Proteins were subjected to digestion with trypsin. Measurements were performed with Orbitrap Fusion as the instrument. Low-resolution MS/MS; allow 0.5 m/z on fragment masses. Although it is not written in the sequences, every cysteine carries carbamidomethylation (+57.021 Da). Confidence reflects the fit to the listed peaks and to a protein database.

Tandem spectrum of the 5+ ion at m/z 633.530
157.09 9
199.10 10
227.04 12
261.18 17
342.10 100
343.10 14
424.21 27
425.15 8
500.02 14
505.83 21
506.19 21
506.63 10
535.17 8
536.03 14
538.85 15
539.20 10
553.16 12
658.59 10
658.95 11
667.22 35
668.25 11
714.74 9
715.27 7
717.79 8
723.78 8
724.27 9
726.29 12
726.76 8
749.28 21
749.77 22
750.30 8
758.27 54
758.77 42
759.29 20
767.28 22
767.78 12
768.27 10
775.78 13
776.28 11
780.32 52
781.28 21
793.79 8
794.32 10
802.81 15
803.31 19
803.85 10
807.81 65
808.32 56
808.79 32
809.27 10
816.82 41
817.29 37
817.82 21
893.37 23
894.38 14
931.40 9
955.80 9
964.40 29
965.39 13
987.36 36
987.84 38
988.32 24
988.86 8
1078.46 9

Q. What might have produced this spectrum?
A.
1. RLPNTHLVM[+15.9949]HGSSSVPEDLLAIINEYGGK - 0.99

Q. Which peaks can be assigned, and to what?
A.
y3+: 261.18
y4+: 424.21
y4+ isotope: 425.15
y5-H2O+: 535.17
y5+: 553.16
y6+: 667.22
y6+ isotope: 668.25
y13++: 717.79
b13++: 723.78
b14-H2O++ or b14-NH3++: 758.77
b14++: 767.28
y7+: 780.32
y7+ isotope: 781.28
b15-H2O++: 807.81
b15++: 816.82
y8+: 893.37
y8+ isotope: 894.38
b8+: 931.40
y9+: 964.40
y9+ isotope: 965.39
b18++: 987.36
b9+: 1078.46